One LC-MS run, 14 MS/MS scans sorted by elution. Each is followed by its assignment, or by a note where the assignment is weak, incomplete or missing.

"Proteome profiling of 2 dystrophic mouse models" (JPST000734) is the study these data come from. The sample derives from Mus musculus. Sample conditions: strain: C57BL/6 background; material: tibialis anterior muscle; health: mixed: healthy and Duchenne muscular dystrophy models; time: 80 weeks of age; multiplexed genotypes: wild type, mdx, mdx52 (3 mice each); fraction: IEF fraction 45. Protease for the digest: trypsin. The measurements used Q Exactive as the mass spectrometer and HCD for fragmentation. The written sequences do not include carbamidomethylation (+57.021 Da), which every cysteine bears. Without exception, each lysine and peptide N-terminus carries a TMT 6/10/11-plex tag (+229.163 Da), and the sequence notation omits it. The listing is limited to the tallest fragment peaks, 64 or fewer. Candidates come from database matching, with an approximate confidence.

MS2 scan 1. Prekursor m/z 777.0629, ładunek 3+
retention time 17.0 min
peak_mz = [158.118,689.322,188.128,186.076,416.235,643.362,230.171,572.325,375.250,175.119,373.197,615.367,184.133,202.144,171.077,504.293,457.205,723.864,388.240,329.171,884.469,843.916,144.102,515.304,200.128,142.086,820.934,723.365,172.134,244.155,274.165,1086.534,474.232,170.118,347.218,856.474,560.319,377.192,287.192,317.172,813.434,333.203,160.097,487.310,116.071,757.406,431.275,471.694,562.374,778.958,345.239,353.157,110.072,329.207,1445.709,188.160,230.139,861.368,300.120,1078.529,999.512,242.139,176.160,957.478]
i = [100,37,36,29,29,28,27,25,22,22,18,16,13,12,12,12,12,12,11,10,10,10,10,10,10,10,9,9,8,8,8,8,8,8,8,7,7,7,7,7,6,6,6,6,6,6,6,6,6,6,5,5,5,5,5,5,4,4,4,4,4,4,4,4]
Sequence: GEVGAP[Oxidation]GAP[Oxidation]GGKGDSGAP[Oxidation]GER
Match confidence: 0.75
Competing matches: none
Fragment assignments: 689.322 y7, 416.235 b2, 643.362 b5, 230.171 intact tag, 572.325 b4, 175.119 y1, 615.367 a5, 457.205 y4-17, 723.864 y13^2+ M+1, 388.240 a2, 884.469 b8, 843.916 y16^2+, 515.304 b3, 820.934 b14^2+, 723.365 y13^2+, 474.232 y4, 856.474 a8, 287.192 b1, 813.434 b7, 487.310 a3, 757.406 int(P[Oxidation]GGKGD), 1445.709 y13, 861.368 y9, 300.120 int(P[Oxidation]GE), 957.478 y19^2+

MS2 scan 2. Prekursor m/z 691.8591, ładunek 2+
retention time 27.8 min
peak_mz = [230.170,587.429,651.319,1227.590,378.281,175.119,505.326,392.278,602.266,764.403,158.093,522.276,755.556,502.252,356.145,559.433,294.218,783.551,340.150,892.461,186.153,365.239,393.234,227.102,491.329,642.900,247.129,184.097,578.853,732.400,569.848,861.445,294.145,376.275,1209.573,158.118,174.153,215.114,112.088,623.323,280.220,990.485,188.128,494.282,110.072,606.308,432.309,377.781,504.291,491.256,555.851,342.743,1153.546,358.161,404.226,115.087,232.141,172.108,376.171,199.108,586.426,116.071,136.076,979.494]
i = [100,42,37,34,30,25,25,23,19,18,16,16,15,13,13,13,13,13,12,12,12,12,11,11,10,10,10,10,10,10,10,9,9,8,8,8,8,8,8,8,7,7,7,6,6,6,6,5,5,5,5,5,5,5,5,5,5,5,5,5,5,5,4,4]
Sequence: YEELQSTAGR
Match confidence: 0.75
Competing matches: none
Fragment assignments: 230.170 intact tag, 651.319 b3, 175.119 y1, 764.403 b4, 158.093 y1-17, 522.276 b2, 892.461 b5, 365.239 a1, 393.234 b1, 732.400 y7, 861.445 y8, 215.114 y2-17, 112.088 immonium R-17, 623.323 a3, 990.485 y9, 494.282 a2, 491.256 y5, 404.226 y4, 232.141 y2, 136.076 immonium Y, 979.494 b6

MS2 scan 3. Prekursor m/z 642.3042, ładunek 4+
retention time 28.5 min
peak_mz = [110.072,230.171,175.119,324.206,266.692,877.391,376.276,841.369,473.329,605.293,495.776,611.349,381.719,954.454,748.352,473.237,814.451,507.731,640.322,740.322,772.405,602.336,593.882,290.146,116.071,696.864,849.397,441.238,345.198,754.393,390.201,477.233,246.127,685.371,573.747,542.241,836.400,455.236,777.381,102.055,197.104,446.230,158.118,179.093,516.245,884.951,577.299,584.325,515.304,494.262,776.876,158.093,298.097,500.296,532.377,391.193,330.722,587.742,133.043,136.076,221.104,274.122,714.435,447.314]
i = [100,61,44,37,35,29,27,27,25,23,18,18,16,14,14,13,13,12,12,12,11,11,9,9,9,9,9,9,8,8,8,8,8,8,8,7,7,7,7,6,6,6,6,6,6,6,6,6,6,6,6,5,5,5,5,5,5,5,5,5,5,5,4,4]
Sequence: CSQE[Methyl]EHCLSSDLDDDRK
Match confidence: 0.90
Competing matches: none
Modifications: methylation on E4 | Bonds covered: 13 of 16 | Order not fixed by the main ion series: S9-D11, L12-D13
Fragment assignments: 110.072 immonium H, 230.171 intact tag, 324.206 y3^2+, 266.692 y2^2+, 877.391 b5, 376.276 y1, 605.293 b3, 495.776 y6^2+, 381.719 y4^2+, 748.352 b4, 507.731 b6^2+, 640.322 y9^2+, 696.864 y10^2+, 849.397 a5, 390.201 b1, 477.233 b2, 246.127 int(CL-28), 836.400 y12-18^2+, 777.381 y11^2+ M+1, 102.055 immonium E, 577.299 a3, 776.876 y11^2+, 298.097 int(HC), 532.377 y2, 587.742 b7^2+, 133.043 immonium C(cam), 274.122 int(CL)

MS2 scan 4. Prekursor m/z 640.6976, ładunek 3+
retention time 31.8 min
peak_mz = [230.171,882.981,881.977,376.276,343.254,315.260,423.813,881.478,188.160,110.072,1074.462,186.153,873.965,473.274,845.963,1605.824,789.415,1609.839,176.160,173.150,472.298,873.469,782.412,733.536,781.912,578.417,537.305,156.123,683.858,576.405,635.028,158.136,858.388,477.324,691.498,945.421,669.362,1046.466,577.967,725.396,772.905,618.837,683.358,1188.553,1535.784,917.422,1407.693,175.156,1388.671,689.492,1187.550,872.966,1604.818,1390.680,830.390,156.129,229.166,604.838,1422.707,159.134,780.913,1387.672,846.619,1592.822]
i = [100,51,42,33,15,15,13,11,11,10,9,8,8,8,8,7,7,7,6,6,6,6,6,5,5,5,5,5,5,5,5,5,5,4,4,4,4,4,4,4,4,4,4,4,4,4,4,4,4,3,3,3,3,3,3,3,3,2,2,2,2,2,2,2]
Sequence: LED[Dehydrated]ECSELKK
Match confidence: 0.75
Competing matches: LEDE[Dehydrated]CSELKK (0.10)
The doubt is over which residue is modified.
Fragment assignments for the first candidate: 230.171 intact tag, 376.276 y1, 343.254 b1, 315.260 a1, 423.813 y3^2+, 1074.462 b7, 789.415 y9^2+, 472.298 b2, 733.536 y2, 858.388 b5, 945.421 b6, 1046.466 a7, 772.905 b9^2+, 1188.553 b8 M+1, 917.422 a6, 1187.550 b8, 830.390 a5, 846.619 y3

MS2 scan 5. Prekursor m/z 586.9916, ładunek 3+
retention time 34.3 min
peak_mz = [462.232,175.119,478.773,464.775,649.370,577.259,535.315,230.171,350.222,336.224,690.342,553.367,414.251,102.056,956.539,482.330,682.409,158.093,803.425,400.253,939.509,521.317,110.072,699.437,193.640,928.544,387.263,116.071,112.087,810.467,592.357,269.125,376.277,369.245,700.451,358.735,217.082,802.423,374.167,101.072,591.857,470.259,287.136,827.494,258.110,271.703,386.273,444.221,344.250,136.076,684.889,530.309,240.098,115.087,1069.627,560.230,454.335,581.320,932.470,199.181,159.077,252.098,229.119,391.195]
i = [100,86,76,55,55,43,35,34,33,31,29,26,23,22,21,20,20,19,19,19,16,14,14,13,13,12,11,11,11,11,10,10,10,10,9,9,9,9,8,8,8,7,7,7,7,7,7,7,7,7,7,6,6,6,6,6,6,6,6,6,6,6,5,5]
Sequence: no confident match

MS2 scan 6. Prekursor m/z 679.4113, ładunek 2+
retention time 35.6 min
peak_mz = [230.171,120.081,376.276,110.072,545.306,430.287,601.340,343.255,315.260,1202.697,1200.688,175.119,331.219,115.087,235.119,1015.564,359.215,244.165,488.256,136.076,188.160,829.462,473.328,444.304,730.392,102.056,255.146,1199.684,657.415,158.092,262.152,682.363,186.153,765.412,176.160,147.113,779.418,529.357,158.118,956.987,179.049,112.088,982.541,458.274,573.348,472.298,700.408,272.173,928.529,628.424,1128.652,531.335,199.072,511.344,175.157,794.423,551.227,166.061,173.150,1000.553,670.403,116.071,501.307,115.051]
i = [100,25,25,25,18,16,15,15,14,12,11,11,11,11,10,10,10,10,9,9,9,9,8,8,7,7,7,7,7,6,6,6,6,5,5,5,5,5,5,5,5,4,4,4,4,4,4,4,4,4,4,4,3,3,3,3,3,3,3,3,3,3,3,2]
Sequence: LSVVD[Dehydrated]QEK
Match confidence: 0.75
Competing matches: LSVVDQE[Dehydrated]K (0.10)
The doubt is over which residue is modified.
Fragment assignments for the first candidate: 230.171 intact tag, 376.276 y1, 430.287 b2, 343.255 b1, 315.260 a1, 1015.564 y7, 829.462 y5, 730.392 y4, 102.056 immonium E, 529.357 b3, 982.541 b7, 928.529 y6, 628.424 b4, 511.344 b3-18, 670.403 p-18^2+

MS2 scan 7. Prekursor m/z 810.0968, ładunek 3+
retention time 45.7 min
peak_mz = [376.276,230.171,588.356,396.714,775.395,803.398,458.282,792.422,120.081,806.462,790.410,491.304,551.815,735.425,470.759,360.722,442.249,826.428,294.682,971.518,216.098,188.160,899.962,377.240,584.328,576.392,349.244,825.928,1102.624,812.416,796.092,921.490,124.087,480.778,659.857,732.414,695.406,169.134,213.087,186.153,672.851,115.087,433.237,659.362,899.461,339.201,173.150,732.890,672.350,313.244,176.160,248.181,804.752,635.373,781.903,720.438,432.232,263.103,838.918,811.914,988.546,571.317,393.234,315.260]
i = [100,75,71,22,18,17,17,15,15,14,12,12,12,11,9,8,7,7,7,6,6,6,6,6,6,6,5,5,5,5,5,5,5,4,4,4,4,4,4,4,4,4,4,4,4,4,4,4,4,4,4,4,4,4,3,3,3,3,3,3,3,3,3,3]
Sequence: FGSRDPVRTN[Deamidated]FDAFPDK
Match confidence: 0.90
Competing matches: none
Modifications: deamidation on N10 | Bonds covered: 10 of 16 | Order not fixed by the main ion series: G2-R4, P6-V7, R8-F11
Fragment assignments: 376.276 y1, 230.171 intact tag, 588.356 y3, 396.714 b5^2+, 775.395 b5-17, 803.398 b12-17^2+, 792.422 b5, 120.081 immonium F, 806.462 y5, 491.304 y2, 735.425 y4, 294.682 y3^2+, 971.518 b7-17, 377.240 b1, 349.244 a1, 812.416 b12^2+ M+1, 921.490 y6, 213.087 int(DP), 672.851 b10-17^2+ M+1, 339.201 b4^2+, 672.350 b10-17^2+, 263.103 int(N[Deamidated]F), 838.918 b13-17^2+, 811.914 b12^2+, 988.546 b7

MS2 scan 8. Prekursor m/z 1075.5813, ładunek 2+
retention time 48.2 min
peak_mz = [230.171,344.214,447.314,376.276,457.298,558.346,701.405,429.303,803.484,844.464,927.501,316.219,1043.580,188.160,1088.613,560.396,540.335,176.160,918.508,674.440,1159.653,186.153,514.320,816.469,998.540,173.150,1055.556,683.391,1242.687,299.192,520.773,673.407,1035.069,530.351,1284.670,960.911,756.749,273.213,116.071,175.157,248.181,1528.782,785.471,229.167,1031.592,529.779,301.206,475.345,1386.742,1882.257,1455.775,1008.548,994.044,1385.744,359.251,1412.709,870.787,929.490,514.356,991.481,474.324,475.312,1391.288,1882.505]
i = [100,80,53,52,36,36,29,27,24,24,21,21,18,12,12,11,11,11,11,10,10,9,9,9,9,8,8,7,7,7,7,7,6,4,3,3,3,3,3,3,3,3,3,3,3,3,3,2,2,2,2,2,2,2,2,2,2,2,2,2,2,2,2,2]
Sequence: NLTE[Methyl]E[Methyl]M[Oxidation]AGLDENIAK
Match confidence: 0.90
Competing matches: none
Modifications: methylation on E4, methylation on E5 and oxidation on M6 | Bonds covered: 14 of 14 | Order not fixed by the main ion series: none
Fragment assignments: 230.171 intact tag, 344.214 b1, 447.314 y2, 376.276 y1, 457.298 b2, 558.346 b3, 701.405 b4, 429.303 a2, 803.484 y5, 844.464 b5, 927.501 b6-64, 316.219 a1, 1043.580 p-64^2+, 1088.613 y8, 560.396 y3, 540.335 b3-18, 918.508 y6, 674.440 y4, 1159.653 y9, 816.469 a5, 998.540 b7-64, 1055.556 b8-64, 683.391 b4-18, 1242.687 y10-64, 673.407 a4, 530.351 a3, 785.471 y5-18, 1031.592 y7, 1386.742 y11-64 M+1, 1385.744 y11-64, 359.251 y1-17, 1412.709 b11-64

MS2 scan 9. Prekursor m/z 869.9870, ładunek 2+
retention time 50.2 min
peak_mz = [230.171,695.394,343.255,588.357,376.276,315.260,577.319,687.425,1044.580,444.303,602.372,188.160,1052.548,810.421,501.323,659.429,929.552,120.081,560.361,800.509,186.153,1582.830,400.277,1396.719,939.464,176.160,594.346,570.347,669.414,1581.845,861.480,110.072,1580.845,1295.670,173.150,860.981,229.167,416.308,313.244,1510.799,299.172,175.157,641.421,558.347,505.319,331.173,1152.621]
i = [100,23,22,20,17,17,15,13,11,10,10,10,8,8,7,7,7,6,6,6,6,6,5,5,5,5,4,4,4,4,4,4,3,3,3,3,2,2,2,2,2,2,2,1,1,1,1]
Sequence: LTGSVLEDTW[Dioxidation]K
Match confidence: 0.90
Competing matches: none
Modifications: dioxidation on W10 | Bonds covered: 10 of 10 | Order not fixed by the main ion series: none
Fragment assignments: 230.171 intact tag, 695.394 y3, 343.255 b1, 588.357 b4, 376.276 y1, 315.260 a1, 577.319 y2-17, 687.425 b5, 1044.580 b8, 444.303 b2, 1052.548 y6, 810.421 y4, 501.323 b3, 659.429 a5, 929.552 b7, 560.361 a4, 800.509 b6, 1396.719 y10, 939.464 y5, 594.346 y2, 570.347 b4-18, 669.414 b5-18, 861.480 p-17^2+, 1295.670 y9, 860.981 p-18^2+, 416.308 a2

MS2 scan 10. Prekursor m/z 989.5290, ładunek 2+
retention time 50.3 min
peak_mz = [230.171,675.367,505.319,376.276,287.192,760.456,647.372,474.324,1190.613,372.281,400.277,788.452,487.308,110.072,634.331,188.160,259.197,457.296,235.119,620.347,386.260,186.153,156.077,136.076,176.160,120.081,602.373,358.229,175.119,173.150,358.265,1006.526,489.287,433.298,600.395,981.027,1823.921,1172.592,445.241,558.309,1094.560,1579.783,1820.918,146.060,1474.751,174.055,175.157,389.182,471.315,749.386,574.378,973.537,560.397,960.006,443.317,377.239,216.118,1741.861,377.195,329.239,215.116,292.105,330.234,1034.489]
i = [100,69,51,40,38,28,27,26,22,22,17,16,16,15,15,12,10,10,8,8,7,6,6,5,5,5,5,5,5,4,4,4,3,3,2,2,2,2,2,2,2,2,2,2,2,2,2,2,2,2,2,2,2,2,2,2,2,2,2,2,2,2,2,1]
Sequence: GIGW[Dioxidation]IPSGSLEDEK
Match confidence: 0.90
Competing matches: none
Modifications: dioxidation on W4 | Bonds covered: 10 of 13 | Order not fixed by the main ion series: P6-S7, G8-L10
Fragment assignments: 230.171 intact tag, 675.367 b4, 505.319 y2, 376.276 y1, 287.192 b1, 760.456 a5, 647.372 a4, 1190.613 y9, 372.281 a2, 400.277 b2, 788.452 b5, 487.308 y2-18, 259.197 a1, 457.296 b3, 620.347 y3, 358.265 y1-18, 1006.526 y7, 981.027 p-17^2+, 1172.592 y9-18, 389.182 int(IGW[Dioxidation]), 749.386 y4

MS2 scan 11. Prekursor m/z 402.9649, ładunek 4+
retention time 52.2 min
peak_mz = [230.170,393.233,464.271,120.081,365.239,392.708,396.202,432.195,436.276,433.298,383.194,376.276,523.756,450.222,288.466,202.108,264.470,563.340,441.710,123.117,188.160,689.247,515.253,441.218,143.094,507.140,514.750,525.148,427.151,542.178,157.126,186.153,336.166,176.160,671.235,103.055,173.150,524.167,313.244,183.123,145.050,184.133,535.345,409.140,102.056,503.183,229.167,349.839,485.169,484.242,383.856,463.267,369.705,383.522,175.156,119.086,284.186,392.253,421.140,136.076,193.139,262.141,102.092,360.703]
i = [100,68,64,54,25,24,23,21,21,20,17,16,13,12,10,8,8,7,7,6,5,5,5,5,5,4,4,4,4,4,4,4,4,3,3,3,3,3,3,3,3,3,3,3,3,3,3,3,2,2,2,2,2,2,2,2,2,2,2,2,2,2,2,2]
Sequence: YAVFDLAEGK with a calcium ion in place of two protons (+37.947 Da); the site is not settled
Match confidence: 0.90
Competing matches: none
Fragment assignments: 230.170 intact tag, 393.233 b1, 464.271 b2, 120.081 immonium F, 365.239 a1, 392.708 y5^2+, 436.276 a2, 433.298 y2, 376.276 y1, 523.756 y7^2+, 450.222 y6^2+, 563.340 b3, 441.710 y6-17^2+, 515.253 y7-18^2+ M+1, 441.218 y6-18^2+, 514.750 y7-18^2+, 336.166 y4^2+, 535.345 a3, 409.140 int(LAE[Cation:Ca]G), 136.076 immonium Y

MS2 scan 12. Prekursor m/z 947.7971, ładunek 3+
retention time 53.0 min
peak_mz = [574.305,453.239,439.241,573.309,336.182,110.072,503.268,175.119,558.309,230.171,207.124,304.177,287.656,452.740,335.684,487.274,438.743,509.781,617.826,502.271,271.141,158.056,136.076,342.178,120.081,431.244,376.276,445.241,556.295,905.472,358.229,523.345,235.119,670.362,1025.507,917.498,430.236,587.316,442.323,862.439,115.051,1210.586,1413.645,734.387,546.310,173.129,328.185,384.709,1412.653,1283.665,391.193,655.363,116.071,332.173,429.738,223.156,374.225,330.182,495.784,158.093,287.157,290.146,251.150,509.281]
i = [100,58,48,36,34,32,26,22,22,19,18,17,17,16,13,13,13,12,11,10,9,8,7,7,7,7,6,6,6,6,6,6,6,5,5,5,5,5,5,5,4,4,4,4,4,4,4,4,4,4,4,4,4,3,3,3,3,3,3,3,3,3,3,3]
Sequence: QEAPP[Oxidation]HIFSISDNAYQFM[Oxidation]LTDR
Match confidence: 0.25
Competing matches: none
Fragment assignments: 574.305 b8-18^2+, 453.239 b6^2+, 110.072 immonium H, 175.119 y1, 558.309 b3, 230.171 intact tag, 487.274 b2, 509.781 b7^2+, 617.826 b9-18^2+, 136.076 immonium Y, 120.081 immonium F, 905.472 b6, 358.229 b1, 1025.507 y8-64, 587.316 y5-64, 862.439 y7-64, 1210.586 y10-64, 1413.645 y12-64 M+1, 734.387 y6-64, 1412.653 y12-64, 391.193 y3, 655.363 b4, 223.156 int(HI-28), 158.093 y1-17, 290.146 y2, 251.150 int(HI)

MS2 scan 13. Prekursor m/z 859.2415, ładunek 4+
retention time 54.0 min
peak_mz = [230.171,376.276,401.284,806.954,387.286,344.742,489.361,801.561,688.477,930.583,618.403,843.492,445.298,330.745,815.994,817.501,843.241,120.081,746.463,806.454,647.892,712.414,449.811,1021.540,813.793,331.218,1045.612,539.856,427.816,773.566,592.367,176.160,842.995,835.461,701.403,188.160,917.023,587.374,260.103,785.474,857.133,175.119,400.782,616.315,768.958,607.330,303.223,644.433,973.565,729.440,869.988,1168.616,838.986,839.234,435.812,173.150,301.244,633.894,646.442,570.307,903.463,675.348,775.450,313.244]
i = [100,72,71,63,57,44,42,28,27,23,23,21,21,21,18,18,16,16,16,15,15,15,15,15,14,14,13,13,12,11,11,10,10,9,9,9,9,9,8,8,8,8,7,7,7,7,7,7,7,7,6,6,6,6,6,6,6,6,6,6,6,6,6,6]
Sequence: TKLPPM[Oxidation]SEELSDKIDDLAQEIK selected as M+1
Match confidence: 0.85
Competing matches: TKLPP[Oxidation]MSEELSDKIDDLAQEIK selected as M+1 (0.15)
The doubt is over which residue is modified.
Modifications: oxidation on M6 | Bonds covered: 14 of 21 | Order not fixed by the main ion series: P5-E9, S11-D12, K13-D15
Fragment assignments for the first candidate: 230.171 intact tag, 376.276 y1, 401.284 b3^2+, 344.742 b2^2+, 489.361 y2, 801.561 b3, 688.477 b2, 930.583 y6, 618.403 y3, 843.492 p-64^4+ M+2, 815.994 y10^2+, 817.501 y5, 843.241 p-64^4+ M+1, 746.463 y4, 449.811 b4^2+, 331.218 b1, 1045.612 y7, 773.566 a3, 842.995 p-64^4+, 835.461 b11-18^2+, 701.403 int(DKID), 917.023 y12^2+, 303.223 a1, 973.565 y13^2+, 729.440 y4-17

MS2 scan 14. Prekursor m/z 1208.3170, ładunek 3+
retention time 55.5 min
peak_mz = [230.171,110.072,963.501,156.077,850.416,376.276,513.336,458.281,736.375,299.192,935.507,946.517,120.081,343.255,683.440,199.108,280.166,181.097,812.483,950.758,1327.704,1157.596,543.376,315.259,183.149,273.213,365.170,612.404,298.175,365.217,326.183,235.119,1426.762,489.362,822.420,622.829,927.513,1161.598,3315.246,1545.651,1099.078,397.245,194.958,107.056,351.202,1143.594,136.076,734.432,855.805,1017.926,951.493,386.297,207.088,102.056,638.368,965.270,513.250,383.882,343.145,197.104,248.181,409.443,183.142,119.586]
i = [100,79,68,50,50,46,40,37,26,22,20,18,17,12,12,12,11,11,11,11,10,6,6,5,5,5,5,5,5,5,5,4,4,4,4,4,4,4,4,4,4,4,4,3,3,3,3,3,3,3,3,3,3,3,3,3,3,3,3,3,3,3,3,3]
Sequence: LDYDNIPTVVFSHPPIGTVGLTEDEAVHK selected as M+1
Match confidence: 0.99
Competing matches: none
Modifications: only the fixed ones | Bonds covered: 16 of 28 | Order not fixed by the main ion series: Y3-D4, P7-T8, V9-H13, P14-T18, G20-L21, T22-E23
Fragment assignments: 230.171 intact tag, 110.072 immonium H, 963.501 b6, 850.416 b5, 376.276 y1, 513.336 y2, 458.281 b2, 736.375 b4, 935.507 a6, 946.517 y16^2+, 120.081 immonium F, 343.255 b1, 683.440 y4, 199.108 int(PT), 280.166 int(PTV-18), 181.097 int(PT-18), 812.483 y5, 1327.704 y10, 1157.596 y8, 315.259 a1, 612.404 y3, 298.175 int(PTV), 365.217 int(PPIG), 235.119 int(HP), 1426.762 y11, 822.420 a5, 927.513 y6, 1161.598 b8, 397.245 int(PTVV), 1143.594 b8-18, 136.076 immonium Y, 102.056 immonium E